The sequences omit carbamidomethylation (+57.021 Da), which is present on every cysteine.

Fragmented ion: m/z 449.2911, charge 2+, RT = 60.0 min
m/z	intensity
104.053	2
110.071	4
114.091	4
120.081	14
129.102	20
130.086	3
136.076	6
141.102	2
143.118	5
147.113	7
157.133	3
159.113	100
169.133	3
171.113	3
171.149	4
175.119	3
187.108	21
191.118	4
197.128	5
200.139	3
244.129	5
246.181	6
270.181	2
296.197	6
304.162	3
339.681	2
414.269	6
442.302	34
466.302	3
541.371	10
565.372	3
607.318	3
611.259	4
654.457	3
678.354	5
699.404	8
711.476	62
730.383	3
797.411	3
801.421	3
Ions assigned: 129.102 y1-H2O, 130.086 y1-NH3, 143.118 int GI-CO, 147.113 y1, 159.113 a2, 169.133 int VP-CO, 171.113 int GI, 187.108 b2, 197.128 int VP, 244.129 b3, 246.181 y2, 270.181 int VGI, 296.197 int VPV, 442.302 y4, 541.371 y5, 654.457 y6, 711.476 y7
First choice: SVGIVPVVK - 0.99
Mods: none
Backbone bonds with an ion: 6 of 8
Order taken from the database: S1-V2, P6-V7

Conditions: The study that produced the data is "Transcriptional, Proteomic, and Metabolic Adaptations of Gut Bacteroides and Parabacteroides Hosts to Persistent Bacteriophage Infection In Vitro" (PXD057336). The peptides come from proteins digested with trypsin. Note that the data were acquired on Orbitrap Exploris 480 with HCD fragmentation.